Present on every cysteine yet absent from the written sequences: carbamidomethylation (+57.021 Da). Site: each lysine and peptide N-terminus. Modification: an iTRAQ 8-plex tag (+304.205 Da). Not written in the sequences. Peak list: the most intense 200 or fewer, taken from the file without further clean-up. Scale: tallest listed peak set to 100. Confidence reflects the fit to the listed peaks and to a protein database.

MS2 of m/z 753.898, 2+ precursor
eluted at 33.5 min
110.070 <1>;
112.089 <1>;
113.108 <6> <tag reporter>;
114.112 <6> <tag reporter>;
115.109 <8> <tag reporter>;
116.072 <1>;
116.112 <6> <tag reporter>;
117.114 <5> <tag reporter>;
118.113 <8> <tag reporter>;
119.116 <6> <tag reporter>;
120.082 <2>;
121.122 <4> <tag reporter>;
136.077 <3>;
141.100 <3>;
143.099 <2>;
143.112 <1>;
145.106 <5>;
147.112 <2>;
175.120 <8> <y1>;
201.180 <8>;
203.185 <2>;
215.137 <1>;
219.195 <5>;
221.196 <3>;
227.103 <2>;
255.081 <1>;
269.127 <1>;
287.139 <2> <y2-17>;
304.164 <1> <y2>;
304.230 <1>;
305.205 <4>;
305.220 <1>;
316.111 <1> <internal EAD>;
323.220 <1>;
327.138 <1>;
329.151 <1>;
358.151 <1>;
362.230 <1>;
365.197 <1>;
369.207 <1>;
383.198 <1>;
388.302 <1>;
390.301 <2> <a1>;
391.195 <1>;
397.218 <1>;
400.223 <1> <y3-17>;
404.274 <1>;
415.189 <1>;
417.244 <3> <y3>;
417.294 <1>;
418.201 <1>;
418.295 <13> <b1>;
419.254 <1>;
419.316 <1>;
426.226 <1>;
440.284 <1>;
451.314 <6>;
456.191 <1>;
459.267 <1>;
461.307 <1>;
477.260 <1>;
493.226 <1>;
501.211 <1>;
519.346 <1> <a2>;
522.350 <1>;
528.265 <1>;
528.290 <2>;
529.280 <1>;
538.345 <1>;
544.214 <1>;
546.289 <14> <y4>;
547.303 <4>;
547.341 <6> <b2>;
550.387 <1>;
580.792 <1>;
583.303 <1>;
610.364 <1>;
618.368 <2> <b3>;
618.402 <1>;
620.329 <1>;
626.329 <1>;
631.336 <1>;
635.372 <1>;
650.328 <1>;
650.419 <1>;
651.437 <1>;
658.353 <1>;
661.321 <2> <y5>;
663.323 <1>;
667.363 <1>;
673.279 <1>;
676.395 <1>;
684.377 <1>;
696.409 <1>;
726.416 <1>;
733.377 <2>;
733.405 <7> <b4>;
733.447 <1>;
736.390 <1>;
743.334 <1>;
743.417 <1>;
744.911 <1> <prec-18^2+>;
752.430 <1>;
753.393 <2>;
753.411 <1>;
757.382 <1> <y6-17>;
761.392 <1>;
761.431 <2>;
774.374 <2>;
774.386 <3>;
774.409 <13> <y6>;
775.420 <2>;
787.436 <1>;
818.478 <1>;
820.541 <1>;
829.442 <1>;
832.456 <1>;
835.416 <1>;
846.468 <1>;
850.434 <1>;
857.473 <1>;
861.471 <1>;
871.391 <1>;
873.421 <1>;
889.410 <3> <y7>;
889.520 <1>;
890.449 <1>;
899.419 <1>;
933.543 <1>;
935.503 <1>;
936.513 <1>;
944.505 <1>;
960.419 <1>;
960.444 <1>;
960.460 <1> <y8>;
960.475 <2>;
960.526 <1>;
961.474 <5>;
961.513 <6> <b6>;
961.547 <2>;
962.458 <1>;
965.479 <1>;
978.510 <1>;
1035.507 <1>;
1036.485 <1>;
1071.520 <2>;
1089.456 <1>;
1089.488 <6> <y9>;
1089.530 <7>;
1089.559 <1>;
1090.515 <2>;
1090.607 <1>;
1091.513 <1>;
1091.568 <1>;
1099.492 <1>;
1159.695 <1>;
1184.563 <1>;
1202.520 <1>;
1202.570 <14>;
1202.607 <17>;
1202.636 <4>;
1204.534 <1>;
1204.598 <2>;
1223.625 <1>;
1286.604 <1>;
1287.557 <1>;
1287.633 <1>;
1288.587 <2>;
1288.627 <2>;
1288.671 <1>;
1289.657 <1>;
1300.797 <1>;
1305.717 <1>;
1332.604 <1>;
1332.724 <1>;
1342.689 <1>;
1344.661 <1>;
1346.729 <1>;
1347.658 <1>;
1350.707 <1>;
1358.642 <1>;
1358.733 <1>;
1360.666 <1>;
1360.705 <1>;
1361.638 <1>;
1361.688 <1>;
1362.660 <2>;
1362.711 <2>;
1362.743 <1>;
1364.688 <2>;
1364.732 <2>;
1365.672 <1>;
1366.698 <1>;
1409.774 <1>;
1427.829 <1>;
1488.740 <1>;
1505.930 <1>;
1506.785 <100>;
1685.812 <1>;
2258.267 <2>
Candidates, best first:
* LEADLDELER: high
Modifications: only the fixed ones
Molecular formula: C57[13C]7H107N16[15N]O24
Calculated monoisotopic mass: 1505.7880 Da
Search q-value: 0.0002
Observed mass: 1505.781 Da

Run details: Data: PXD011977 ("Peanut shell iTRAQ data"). The sample was prepared from Arachis hypogaea. Sample conditions: run type: fraction series; material: shell; extract: high-pH reversed-phase peptide fraction; itraq channels: mixed treatment conditions. Cleaved with trypsin. Instrument of acquisition: TripleTOF 5600.